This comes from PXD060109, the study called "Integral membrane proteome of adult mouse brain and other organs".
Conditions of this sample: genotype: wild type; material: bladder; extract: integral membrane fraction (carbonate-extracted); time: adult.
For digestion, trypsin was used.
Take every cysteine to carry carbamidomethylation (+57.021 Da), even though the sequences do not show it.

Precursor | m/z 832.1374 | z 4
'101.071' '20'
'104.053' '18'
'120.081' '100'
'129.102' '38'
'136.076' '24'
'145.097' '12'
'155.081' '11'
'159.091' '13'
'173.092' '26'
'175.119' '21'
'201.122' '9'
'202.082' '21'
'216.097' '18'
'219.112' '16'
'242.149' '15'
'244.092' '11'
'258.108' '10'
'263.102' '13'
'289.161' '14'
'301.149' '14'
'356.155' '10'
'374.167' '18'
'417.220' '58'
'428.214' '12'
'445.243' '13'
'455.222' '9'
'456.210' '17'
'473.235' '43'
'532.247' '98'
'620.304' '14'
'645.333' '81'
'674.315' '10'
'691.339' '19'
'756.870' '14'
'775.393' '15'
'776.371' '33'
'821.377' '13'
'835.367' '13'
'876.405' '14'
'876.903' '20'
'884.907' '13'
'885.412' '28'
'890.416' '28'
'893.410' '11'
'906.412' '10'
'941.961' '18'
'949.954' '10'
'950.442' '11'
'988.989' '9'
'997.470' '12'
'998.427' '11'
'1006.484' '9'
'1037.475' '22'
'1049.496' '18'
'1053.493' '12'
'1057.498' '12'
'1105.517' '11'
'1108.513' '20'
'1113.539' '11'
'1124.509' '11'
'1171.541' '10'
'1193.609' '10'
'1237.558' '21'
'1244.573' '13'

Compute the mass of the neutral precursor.
3324.520 Da = 4 × (m/z − 1.00728).

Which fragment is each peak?
101.07 is Q immonium; 104.05 is M immonium; 120.08 is F immonium; 145.10 is a2; 155.08 is b2-H2O; 173.09 is b2; 175.12 is y1; 202.08 is SN internal; 216.10 is QS internal; 219.11 is FA internal; 242.15 is QI internal; 244.09 is DQ internal; 258.11 is QE internal; 263.10 is FD internal; 289.16 is y2; 301.15 is SNV internal; 356.16 is b4-H2O; 374.17 is b4; 417.22 is y3; 445.24 is a5; 455.22 is b5-H2O; 456.21 is b5-NH3; 473.24 is b5; 532.25 is y4; 620.30 is b6; 645.33 is y5; 674.32 is b7-NH3; 691.34 is b7; 756.87 is y12++; 776.37 is y6; 821.38 is y13++; 876.41 is y14-H2O++; 876.90 is y14-NH3++; 885.41 is y14++; 890.42 is y7; 941.96 is y15++; 997.47 is y16-NH3++; 1037.48 is y8; 1049.50 is y17++; 1108.51 is y9; 1113.54 is y18++; 1237.56 is y10; 1244.57 is y20++

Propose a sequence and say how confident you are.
{"ATSNVFAM[+15.9949]FDQSQIQEFKEAFNMIDQNR": 0.99}

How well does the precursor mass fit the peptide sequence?
Against the calculated m/z of 832.1368, the error is +0.8 ppm.

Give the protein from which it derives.
Myosin regulatory light chain 12B (Myl12b, Q3THE2), residues 18 to 45; it is shared, with other genes numbering 3.

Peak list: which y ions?
y1, y2, y3, y4, y5, y6, y7, y8, y9, y10, y12, y13, y14, y15, y17, y18 and y20.